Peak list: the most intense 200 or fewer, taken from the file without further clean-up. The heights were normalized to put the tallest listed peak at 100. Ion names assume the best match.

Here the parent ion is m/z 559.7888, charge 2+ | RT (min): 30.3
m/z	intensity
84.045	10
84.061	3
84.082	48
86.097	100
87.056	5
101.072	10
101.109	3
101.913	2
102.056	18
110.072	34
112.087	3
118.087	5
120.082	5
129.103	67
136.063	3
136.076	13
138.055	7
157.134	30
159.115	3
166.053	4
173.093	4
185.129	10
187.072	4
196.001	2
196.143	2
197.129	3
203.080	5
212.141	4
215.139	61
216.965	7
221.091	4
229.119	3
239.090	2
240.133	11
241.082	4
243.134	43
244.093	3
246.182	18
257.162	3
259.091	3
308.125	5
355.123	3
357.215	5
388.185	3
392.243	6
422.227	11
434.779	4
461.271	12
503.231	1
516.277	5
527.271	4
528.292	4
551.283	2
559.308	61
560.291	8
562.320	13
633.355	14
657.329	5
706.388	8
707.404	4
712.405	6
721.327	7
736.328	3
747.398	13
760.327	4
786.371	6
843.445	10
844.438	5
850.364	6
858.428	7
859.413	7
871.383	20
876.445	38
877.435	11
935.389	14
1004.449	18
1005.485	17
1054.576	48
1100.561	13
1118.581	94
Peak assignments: 84.045 = immonium E-H2O, 84.082 = immonium K-NH3, 86.097 = immonium L/I, 87.056 = immonium N, 101.072 = immonium Q, 101.109 = immonium K, 102.056 = immonium E, 118.087 = y1, 215.139 = a2, 243.134 = b2, 246.182 = y2, 357.215 = y3-NH3, 388.185 = ATSQ internal, 461.271 = y4, 551.283 = precursor-NH3^2, 562.320 = y5, 633.355 = y6, 747.398 = y7, 858.428 = y8-H2O, 859.413 = y8-NH3, 876.445 = y8, 1005.485 = y9
Match: LEENATSQKV (prob. 99%)
Monoisotopic mass: 1117.5615 Da
Backbone bonds with an ion: 8 of 9
Protein: Rho guanine nucleotide exchange factor 40 (ARHGEF40, Q8TER5)
Position in protein: 844-853
Species: Homo sapiens
Residues the ladder does not order: S7-Q8

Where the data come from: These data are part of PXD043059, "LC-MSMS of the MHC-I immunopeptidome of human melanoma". Material from Homo sapiens was analysed. Experimental condition: extract: MHC class I immunoprecipitated peptides. The workflow contained no protease digestion step. What were the spectra measured on? orbitrap.